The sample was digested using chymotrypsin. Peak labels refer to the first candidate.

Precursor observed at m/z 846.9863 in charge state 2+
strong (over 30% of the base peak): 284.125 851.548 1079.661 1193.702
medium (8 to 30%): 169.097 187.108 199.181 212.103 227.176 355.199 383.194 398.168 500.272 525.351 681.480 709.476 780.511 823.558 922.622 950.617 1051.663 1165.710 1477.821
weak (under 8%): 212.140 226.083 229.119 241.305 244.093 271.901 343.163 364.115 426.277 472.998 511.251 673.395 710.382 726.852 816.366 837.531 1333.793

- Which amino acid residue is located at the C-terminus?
  V = valine.

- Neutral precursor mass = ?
  Result 1691.958 Da; calc: (m/z − 1.00728) × 2.

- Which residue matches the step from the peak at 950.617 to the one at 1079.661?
  Delta = 129.044; match: glutamate (E) (residue mass 129.043).

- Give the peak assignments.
  int(PA)	169.097
a2	199.181
int(NP)	212.103
int(EN-H2O)	226.083
b2	227.176
int(VE)	229.119
int(EN)	244.093
int(PAD)	284.125
int(VEN)	343.163
int(PADV)	383.194
int(NPAD)	398.168
b9^2	426.277
y5	500.272
b5	525.351
a7	681.480
b7	709.476
b8	780.511
a9	823.558
b9	851.548
a10	922.622
b10	950.617
a11	1051.663
b11	1079.661
a12	1165.710
b12	1193.702

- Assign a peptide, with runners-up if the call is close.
  LLAARAIAAVENPADVV
Reliability: 99%

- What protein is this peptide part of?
  Small ribosomal subunit protein uS2 (rps-0, P46769), residues 59 to 75.

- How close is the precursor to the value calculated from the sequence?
  The calculated m/z comes out at 846.9858, for an error of +0.6 ppm.

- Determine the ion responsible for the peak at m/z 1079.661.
  The annotation at m/z 1079.661 is b11, which stands for the first 11 residues (LLAARAIAAVE), charge 1+.